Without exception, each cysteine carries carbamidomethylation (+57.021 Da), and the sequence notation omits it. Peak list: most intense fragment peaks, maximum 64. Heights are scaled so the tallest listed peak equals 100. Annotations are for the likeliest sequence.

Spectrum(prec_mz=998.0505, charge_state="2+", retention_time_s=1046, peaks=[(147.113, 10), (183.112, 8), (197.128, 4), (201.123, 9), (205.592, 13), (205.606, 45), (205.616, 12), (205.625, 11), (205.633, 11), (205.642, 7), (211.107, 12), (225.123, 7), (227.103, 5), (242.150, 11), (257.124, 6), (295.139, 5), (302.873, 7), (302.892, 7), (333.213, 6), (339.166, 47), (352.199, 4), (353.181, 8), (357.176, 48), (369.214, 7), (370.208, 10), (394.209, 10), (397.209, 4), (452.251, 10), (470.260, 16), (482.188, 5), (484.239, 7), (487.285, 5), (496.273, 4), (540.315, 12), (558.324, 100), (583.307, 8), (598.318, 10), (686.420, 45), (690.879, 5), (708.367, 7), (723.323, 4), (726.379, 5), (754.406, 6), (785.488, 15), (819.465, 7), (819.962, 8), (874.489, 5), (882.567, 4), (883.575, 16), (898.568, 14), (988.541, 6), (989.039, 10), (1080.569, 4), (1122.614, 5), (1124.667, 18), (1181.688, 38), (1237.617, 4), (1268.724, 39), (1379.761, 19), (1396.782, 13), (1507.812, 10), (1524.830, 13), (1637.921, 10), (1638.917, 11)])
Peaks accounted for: y1 (147.11) | y3 (333.21) | y6 (558.32) | y7 (686.42) | y8 (785.49) | y9 (898.57) | y11 (1124.67) | y12 (1181.69) | y13 (1268.72) | y14 (1396.78) | y15 (1524.83) | y16 (1637.92) | y16^2+ (819.47) | b3 (357.18) | b4 (470.26) | b5 (598.32) | b6 (726.38) | y6-18 (540.32) | y14-17 (1379.76) | y15-17 (1507.81) | y15-17^2+ (754.41) | y17-18^2+ (874.49) | b2-18 (211.11) | b3-18 (339.17) | b4-18 (452.25) | b6-18 (708.37) | a2 (201.12) | precursor-18^2+ (988.54) | precursor-17^2+ (989.04) | internal PE (227.10) | internal QL (242.15) | internal QQ (257.12) | internal QLQ (370.21) | internal GPEL (397.21) | y16^2+ 13C (819.96) | y16 13C (1638.92)
Match: EVQLQQSGPELVKPGASVK as its M+1 isotope (confidence 0.90)
Modifications: none; Calculated monoisotopic mass: 1993.0844 Da; Matched intensity: 72%; Bonds covered: 12 of 18; Observed mass: 1994.086 Da (M+1 peak); Stretches of unproven order: E1-Q3, P9-E10, P14-A16, S17-V18

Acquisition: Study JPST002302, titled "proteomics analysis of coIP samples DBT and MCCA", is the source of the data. organism=Mus musculus. Conditions of this sample: treatment: IgG control pull-down. enzyme=trypsin. For these measurements the instrument was Q Exactive and fragmentation was done by HCD.